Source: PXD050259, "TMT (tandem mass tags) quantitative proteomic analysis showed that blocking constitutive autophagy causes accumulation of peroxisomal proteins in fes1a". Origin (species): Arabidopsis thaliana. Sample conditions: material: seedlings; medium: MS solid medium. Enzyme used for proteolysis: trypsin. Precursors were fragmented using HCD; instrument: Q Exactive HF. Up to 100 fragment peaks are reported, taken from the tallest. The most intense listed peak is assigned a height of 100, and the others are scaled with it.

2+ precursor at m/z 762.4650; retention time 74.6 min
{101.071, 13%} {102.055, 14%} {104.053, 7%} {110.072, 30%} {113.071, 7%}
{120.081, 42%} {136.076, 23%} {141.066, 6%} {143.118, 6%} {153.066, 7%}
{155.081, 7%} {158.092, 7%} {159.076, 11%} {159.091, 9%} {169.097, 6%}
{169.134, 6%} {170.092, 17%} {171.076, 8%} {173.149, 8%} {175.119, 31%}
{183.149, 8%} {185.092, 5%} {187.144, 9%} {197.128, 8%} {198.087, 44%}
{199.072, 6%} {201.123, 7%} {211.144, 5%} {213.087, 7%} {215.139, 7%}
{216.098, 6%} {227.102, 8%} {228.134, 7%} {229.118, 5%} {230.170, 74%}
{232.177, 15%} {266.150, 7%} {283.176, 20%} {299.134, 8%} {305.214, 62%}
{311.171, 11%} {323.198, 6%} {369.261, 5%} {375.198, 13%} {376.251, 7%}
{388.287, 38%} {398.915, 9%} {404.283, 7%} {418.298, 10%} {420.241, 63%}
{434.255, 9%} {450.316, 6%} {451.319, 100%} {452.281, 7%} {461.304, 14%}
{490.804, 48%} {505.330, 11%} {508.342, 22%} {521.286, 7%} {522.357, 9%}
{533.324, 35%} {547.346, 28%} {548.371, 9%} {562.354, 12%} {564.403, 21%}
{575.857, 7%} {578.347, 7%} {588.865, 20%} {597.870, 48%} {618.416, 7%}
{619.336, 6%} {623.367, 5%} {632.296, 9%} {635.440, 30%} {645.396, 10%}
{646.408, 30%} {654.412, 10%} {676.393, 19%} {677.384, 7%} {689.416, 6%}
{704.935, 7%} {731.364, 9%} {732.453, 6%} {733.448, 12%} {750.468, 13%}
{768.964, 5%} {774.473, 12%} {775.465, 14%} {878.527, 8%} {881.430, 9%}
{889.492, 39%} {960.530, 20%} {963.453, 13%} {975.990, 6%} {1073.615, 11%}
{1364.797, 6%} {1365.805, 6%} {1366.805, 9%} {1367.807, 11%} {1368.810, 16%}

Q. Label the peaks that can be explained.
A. {"y1 +K(+304.21)": 451.319, "y2 +L": 564.403, "y3 +A": 635.440, "y4 +D": 750.468, "y5 +Q": 878.527, "b1 +(+304.21)-D": 420.241, "b2 +L": 533.324, "b3 +L": 646.408, "b4 +Q": 774.473, "b5 +D": 889.492, "b6 +A": 960.530, "b7 +L": 1073.615, "y4-H2O": 732.453, "a2": 505.330, "a3": 618.416, "imm. Q": 101.071, "tag ion": 305.214}

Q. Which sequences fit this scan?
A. (+304.21)-DLLQDALK(+304.21)
P(correct): 0.99

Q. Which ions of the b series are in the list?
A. b1, b2, b3, b4, b5, b6 and b7.